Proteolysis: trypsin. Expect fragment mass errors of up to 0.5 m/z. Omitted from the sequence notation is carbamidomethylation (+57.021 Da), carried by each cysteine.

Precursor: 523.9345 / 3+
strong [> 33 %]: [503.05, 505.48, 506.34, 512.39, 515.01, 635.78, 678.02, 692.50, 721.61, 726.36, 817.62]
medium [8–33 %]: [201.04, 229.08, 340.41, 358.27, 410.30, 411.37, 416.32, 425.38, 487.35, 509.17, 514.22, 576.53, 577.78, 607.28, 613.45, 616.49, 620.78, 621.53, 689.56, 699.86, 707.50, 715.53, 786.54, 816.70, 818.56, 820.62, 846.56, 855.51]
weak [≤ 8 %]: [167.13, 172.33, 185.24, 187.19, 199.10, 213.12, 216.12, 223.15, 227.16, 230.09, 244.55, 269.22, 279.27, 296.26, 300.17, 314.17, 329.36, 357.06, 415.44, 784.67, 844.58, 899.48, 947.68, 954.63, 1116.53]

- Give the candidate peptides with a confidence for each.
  {"GELPTDIEVEAFNK(+8.01)": "99%"}

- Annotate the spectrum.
  269.22: y2 +NK(+8.01) | 416.32: y3 +F | 487.35: y4 +A | 616.49: y5 +E | 715.53: y6 +V | 358.27: y6²⁺ | 844.58: y7 +E | 635.78: y11²⁺ | 692.50: y12²⁺ +L | 187.19: b2 +GE | 300.17: b3 +L | 613.45: b6 +PTD | 726.36: b7 +I | 855.51: b8 +E | 954.63: b9 +V

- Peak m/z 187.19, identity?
  The peak at m/z 187.19 is the ion b2, which here means the first 2 residues (GE), charge 1+.

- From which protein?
  Citrate synthase (citZ, A0A0H3K8Z0), residues 163 to 176.

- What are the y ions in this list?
  y2, y3, y4, y5, y6, y7, y11 and y12.